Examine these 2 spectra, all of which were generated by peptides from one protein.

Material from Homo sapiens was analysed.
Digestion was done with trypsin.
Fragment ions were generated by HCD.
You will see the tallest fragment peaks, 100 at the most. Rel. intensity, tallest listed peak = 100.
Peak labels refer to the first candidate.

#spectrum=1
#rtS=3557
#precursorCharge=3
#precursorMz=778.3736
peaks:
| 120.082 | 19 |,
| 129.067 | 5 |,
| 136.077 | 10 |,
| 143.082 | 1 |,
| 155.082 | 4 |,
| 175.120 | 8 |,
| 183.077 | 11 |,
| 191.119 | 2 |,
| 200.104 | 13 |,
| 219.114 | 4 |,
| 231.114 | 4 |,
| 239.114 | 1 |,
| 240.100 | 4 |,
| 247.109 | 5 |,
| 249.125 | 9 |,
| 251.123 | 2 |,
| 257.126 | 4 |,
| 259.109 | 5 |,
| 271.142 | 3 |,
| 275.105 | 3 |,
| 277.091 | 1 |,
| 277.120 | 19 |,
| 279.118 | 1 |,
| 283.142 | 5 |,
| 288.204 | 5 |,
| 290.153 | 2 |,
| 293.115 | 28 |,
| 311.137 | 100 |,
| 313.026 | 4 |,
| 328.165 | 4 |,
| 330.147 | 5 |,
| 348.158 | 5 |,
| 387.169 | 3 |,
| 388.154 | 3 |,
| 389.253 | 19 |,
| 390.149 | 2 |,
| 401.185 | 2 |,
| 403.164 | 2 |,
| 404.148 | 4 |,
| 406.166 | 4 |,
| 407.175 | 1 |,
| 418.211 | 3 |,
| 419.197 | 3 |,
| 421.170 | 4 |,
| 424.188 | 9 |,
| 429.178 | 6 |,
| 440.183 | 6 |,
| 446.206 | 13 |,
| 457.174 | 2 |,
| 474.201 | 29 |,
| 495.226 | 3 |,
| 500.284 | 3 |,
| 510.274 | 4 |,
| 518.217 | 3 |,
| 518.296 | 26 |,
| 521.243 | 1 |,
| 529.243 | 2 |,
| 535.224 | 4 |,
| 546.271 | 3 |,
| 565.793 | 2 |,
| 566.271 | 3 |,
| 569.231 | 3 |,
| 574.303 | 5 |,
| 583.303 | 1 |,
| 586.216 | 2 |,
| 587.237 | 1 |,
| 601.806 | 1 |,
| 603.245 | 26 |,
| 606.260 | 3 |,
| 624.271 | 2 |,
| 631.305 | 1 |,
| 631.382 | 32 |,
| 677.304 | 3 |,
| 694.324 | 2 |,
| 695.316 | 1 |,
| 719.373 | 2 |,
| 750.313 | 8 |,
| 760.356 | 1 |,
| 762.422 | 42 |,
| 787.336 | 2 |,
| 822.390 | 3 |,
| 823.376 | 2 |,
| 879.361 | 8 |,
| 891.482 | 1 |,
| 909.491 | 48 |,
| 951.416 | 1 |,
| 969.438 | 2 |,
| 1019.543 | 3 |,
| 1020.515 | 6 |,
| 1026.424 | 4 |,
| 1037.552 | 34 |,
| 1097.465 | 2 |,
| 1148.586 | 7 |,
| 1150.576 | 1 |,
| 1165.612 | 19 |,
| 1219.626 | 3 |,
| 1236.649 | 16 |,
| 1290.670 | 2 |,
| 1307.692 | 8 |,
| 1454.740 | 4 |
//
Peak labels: 175.120 [y1], 288.204 [y2], 389.253 [y3], 518.296 [y4], 631.382 [y5], 762.422 [y6], 909.491 [y7], 1037.552 [y8], 1165.612 [y9], 583.303 [y9^2+], 1236.649 [y10], 1307.692 [y11], 183.077 [b2], 311.137 [b3], 474.201 [b4], 603.245 [b5], 750.313 [b6], 879.361 [b7], 1026.424 [b8], 1097.465 [b9], 500.284 [y4-H2O], 891.482 [y7-H2O], 1019.543 [y8-H2O], 1020.515 [y8-NH3], 510.274 [y8-H2O^2+], 1148.586 [y9-NH3], 574.303 [y9-H2O^2+], 1219.626 [y10-NH3], 1290.670 [y11-NH3], 719.373 [y12-NH3^2+], 457.174 [b4-NH3], 586.216 [b5-NH3], 155.082 [a2], 283.142 [a3], 446.206 [a4], 143.082 [int AA], 191.119 [int FA-CO], 200.104 [int AQ], 219.114 [int FA], 249.125 [int EF-CO], 251.123 [int FM-CO], 257.126 [int QQ], 259.109 [int EF-H2O], 271.142 [int AAQ], 275.105 [int YE-H2O], 277.120 [int EF], 279.118 [int FM], 290.153 [int FAA], 293.115 [int YE], 328.165 [int AQQ], 330.147 [int EFA-H2O], 348.158 [int EFA], 388.154 [int EFE-H2O], 406.166 [int EFE], 407.175 [int QFM], 418.211 [int FAAQ], 419.197 [int EFAA], 424.188 [int FEF], 440.183 [int YEF], 495.226 [int FEFA], 521.243 [int FMLE], 569.231 [int YEFE], 120.082 [imm(F)], 136.077 [imm(Y)]
Hits:
  [-17.0265]-QAQYEFEFAAQQFMLETLR	very high, 99%

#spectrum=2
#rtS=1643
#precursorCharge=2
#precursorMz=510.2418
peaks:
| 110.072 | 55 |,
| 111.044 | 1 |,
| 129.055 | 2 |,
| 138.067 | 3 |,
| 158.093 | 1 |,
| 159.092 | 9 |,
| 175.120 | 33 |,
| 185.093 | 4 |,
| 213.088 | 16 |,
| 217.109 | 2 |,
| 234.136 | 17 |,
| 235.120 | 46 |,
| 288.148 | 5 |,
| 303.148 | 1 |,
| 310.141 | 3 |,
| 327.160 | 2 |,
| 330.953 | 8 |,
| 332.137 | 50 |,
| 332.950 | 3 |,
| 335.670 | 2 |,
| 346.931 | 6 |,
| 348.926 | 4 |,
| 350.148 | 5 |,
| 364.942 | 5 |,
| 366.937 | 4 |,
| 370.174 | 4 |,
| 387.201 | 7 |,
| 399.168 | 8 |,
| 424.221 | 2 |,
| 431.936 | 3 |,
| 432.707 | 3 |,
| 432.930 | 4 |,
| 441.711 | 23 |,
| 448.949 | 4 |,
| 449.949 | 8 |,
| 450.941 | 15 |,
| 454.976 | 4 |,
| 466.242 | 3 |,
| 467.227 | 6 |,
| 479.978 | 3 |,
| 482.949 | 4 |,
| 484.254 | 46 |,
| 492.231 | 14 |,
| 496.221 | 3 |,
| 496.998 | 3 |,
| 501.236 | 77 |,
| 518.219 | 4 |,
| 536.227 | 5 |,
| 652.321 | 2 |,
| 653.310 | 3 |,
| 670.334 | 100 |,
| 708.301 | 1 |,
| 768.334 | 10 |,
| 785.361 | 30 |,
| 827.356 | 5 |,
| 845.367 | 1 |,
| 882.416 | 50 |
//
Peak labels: 175.120 [y1], 387.201 [y3], 484.254 [y4], 670.334 [y5], 335.670 [y5^2+], 785.361 [y6], 882.416 [y7], 441.711 [y7^2+], 235.120 [b2], 350.148 [b3], 536.227 [b4], 845.367 [b7], 158.093 [y1-NH3], 370.174 [y3-NH3], 466.242 [y4-H2O], 467.227 [y4-NH3], 652.321 [y5-H2O], 653.310 [y5-NH3], 327.160 [y5-NH3^2+], 768.334 [y6-NH3], 432.707 [y7-H2O^2+], 217.109 [b2-H2O], 332.137 [b3-H2O], 518.219 [b4-H2O], 827.356 [b7-H2O], 501.236 [prec-H2O^2+], 185.093 [int PD-CO], 213.088 [int PD], 310.141 [int PPD], 399.168 [int PDW], 496.221 [int PDWP], 708.301 [int PDWPPD], 110.072 [imm(H)], 159.092 [imm(W)]
Hits:
  HPDWPPDR	very high, 99%

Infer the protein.
Hyaluronidase-2 (HYAL2, Q12891).

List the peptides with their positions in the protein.
HPDWPPDR (163-170), QAQYEFEFAAQQFMLETLR (174-192).

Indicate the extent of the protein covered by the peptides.
In residues: 27 of 473, or 6%.